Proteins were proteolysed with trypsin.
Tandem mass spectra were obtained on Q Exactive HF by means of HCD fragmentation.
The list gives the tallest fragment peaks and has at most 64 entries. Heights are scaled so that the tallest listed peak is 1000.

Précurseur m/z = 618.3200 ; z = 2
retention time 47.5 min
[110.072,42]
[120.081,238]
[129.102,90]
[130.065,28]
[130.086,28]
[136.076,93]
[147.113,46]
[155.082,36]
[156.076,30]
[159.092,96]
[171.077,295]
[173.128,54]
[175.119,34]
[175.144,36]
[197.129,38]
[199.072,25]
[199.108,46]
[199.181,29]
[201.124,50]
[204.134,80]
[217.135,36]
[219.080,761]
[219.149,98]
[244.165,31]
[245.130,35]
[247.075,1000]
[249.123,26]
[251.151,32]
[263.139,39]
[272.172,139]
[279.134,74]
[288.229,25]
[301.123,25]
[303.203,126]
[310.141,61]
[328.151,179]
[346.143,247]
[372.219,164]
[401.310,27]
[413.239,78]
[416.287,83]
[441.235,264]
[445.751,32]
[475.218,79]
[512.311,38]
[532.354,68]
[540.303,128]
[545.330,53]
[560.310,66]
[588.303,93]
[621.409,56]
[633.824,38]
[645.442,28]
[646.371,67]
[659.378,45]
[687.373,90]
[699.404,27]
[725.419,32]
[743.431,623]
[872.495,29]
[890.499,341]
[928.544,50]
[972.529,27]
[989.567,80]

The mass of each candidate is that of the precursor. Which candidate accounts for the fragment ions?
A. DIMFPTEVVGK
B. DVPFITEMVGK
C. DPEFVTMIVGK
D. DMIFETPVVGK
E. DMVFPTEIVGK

DMVFPTEIVGK, choice E.

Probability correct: 99%
Assignments:
247.075  b2
219.080  a2
743.431  y7
890.499  y8
441.235  int. PTEI
346.143  b3
120.081  imm. F
328.151  int. PTE
372.219  y7++
540.303  int. PTEIV
303.203  y3
129.102  y1-H2O
416.287  y4
204.134  y2
989.567  y9
475.218  int. FPTE
310.141  int. PTE-H2O
545.330  y5
199.108  int. PT
147.113  y1
217.135  int. FP-CO
245.130  int. FP
725.419  y7-H2O
445.751  y8++
872.495  y8-H2O
130.086  y1-NH3